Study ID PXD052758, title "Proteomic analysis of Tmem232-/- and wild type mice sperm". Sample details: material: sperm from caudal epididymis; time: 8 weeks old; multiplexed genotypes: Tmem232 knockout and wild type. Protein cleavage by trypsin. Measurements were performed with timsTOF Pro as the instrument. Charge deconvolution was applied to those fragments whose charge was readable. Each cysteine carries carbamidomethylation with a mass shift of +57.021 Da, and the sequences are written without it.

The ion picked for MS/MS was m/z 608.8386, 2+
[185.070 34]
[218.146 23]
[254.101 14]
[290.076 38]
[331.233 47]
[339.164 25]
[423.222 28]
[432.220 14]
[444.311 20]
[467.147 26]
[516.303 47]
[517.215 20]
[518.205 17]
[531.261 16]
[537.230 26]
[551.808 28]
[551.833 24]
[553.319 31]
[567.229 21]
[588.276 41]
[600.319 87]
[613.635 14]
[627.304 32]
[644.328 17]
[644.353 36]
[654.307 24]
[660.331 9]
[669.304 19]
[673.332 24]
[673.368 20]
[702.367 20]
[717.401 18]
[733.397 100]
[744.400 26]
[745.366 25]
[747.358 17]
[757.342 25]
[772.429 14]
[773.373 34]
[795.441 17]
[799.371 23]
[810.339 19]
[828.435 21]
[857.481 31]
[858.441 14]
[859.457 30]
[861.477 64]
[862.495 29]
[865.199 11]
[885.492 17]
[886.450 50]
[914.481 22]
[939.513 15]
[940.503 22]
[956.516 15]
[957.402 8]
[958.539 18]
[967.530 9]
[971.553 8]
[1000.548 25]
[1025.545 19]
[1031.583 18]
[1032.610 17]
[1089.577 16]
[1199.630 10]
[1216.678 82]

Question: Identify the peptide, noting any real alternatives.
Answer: NAGLKCELLAK - firm

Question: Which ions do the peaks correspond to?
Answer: 733.397: y6 | 600.319: precursor-NH3++ | 861.477: y7 | 886.450: b8 | 331.233: y3 | 516.303: y9++ | 773.373: b7 | 627.304: b6-NH3 | 551.808: y10++ | 745.366: a7 | 339.164: b4-NH3 | 218.146: y2 | 444.311: y4 | 1031.583: y9 | 644.328: b6 | 531.261: int(LKCE)

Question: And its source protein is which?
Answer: Cystathionine beta-synthase (Cbs, Q91WT9), residues 95 to 105.

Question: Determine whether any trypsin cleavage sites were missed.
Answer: Yes; the enzyme missed 1, after K5.

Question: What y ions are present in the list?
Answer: y2, y3, y4, y6, y7, y9 and y10.

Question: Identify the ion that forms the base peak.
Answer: m/z 733.397 is due to y6, that is, the last 6 residues (CELLAK), charge 1+.